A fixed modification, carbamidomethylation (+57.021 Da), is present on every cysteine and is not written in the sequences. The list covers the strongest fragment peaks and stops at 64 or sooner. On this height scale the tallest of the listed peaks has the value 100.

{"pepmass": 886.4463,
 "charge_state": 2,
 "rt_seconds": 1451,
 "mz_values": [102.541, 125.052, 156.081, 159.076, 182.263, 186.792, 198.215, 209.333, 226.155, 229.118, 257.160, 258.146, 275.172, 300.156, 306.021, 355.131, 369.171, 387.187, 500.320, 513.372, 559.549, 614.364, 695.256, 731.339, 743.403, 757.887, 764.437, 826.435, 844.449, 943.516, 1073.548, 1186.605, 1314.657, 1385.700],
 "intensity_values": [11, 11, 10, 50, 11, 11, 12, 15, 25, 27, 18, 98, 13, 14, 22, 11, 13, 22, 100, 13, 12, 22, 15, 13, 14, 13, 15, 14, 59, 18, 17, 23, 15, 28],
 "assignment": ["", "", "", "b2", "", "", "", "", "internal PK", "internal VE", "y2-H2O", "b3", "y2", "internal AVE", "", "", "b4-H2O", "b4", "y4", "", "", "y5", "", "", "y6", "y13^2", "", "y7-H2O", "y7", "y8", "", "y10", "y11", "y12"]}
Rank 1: SAVEAQNEVTENPKQK
P(correct): 99%
Other candidates: n/a
Monoisotopic mass: 1770.8748 Da
Error: +1.8 ppm
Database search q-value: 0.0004
Protein's organism: Homo sapiens
Neutral mass: 1770.878 Da
Residues whose order the peaks leave open: S1-A2, N7-E8, P13-K14, Q15-K16

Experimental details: The sample originates from Homo sapiens. The sample: run type: fraction series; material: kidney cortex biopsy, pooled; fraction: gel slice 06. Digestion: trypsin. Data were collected on Q Exactive HF.